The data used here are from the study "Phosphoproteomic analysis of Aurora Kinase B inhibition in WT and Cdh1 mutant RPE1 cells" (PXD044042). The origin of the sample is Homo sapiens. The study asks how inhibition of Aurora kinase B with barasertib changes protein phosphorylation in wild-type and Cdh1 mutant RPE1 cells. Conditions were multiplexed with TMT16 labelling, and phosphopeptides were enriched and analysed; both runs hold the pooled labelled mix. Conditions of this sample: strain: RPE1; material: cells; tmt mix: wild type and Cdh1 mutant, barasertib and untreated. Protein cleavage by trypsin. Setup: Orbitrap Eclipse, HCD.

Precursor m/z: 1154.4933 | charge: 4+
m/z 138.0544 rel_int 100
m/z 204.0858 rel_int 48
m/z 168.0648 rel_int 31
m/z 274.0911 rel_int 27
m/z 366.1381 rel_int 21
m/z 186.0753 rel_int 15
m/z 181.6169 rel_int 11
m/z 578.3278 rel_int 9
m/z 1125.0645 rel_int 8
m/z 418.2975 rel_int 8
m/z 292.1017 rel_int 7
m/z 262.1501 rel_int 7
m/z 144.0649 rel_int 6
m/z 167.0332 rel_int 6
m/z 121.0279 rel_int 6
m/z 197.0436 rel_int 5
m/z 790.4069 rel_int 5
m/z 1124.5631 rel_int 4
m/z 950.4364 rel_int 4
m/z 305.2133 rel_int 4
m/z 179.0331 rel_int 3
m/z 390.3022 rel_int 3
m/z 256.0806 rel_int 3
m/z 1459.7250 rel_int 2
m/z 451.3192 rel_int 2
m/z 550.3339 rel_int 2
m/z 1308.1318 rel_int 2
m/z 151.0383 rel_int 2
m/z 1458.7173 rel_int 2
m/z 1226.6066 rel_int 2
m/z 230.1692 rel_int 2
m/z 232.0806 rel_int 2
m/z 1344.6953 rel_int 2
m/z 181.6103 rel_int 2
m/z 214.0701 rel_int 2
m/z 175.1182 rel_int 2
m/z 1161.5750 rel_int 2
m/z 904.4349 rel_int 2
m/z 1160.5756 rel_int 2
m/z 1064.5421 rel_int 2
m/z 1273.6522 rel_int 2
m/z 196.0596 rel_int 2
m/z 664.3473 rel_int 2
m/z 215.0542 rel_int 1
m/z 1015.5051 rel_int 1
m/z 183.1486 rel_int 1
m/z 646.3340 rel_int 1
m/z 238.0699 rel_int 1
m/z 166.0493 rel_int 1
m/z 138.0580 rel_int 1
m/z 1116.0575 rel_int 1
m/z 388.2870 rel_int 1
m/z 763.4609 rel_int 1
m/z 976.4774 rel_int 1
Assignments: nothing assigned
Candidate sequences: no peptide assigned